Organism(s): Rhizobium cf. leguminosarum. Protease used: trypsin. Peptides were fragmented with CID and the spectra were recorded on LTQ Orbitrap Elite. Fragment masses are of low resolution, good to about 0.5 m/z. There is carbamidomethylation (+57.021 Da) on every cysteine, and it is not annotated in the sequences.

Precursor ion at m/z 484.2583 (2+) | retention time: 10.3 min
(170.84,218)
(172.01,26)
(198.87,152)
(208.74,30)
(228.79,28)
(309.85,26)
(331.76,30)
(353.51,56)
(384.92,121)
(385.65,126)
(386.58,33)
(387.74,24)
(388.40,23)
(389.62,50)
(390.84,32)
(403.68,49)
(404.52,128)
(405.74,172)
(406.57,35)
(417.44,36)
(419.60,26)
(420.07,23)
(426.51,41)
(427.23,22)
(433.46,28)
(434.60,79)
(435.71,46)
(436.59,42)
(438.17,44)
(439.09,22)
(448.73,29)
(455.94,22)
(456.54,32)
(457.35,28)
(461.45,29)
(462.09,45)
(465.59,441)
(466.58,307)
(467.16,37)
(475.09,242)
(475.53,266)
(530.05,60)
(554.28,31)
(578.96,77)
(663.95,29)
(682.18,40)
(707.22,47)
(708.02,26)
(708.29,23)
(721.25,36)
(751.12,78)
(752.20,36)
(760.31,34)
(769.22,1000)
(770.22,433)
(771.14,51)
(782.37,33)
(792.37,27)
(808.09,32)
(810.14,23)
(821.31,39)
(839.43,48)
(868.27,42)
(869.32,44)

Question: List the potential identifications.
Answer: VVSEDKYK, 99%

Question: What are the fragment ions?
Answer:
769.22: y6
770.22: y6 13C
475.09: precursor-H2O^2+
170.84: a2
198.87: b2
385.65: y6^2+
530.05: b5
438.17: y3
868.27: y7
682.18: y5
821.31: b7

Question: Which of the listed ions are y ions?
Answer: y3, y5, y6 and y7.

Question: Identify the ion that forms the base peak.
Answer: The peak at m/z 769.22 is y6: the last 6 residues (SEDKYK), charge 1+.